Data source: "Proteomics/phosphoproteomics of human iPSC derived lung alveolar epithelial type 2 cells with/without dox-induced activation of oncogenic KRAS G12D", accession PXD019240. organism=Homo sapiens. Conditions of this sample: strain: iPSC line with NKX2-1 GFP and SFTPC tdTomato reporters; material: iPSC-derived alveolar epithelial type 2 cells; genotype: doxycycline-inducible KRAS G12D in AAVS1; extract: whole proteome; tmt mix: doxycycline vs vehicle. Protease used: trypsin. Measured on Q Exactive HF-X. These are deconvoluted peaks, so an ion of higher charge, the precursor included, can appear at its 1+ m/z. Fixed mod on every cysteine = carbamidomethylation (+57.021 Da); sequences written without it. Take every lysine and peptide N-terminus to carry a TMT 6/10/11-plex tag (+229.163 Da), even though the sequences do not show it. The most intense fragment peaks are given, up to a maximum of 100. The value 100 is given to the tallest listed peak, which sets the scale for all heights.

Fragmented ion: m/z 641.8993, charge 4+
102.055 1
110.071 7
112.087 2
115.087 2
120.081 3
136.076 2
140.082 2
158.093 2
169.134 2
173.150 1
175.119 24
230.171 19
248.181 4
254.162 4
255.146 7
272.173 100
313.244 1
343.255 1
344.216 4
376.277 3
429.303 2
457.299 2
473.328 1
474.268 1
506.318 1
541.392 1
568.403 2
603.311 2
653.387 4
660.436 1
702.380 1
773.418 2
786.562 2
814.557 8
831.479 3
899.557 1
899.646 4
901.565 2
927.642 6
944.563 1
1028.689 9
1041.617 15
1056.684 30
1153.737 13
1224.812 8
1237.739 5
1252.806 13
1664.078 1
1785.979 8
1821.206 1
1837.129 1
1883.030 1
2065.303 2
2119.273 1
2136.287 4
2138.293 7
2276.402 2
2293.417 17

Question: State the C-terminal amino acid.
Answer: That is arginine (R).

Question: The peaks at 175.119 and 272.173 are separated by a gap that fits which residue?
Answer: The spacing comes out at 97.054. That corresponds to proline (P), residue mass 97.053.

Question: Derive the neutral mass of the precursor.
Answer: 2563.568 Da, from (m/z − 1.00728) × 4.

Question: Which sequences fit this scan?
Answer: NIKLEPVPLKGTSLDPR
How sure: 99%

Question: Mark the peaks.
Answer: imm(E) at 102.055; imm(R-NH3) at 112.087; y1-NH3 at 158.093; y1 at 175.119; intact tag at 230.171; y2-H2O at 254.162; y2-NH3 at 255.146; y2 at 272.173; b1 at 344.216; a2 at 429.303; b2 at 457.299; int(PLK) at 568.403; a3 at 786.562; b3 at 814.557; a4 at 899.646; b4 at 927.642; a5 at 1028.689; b5 at 1056.684; b6 at 1153.737; a7 at 1224.812; b7 at 1252.806; b13 at 2065.303; b15-NH3 at 2276.402; b15 at 2293.417

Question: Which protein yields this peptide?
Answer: Protein flightless-1 homolog (FLII, Q13045), residues 629 to 645.

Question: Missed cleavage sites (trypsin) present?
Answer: The number of missed sites is 2: after K3 and K10.

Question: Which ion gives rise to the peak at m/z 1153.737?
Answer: It is b6 at m/z 1153.737: the first 6 residues (NIKLEP), charge 1+.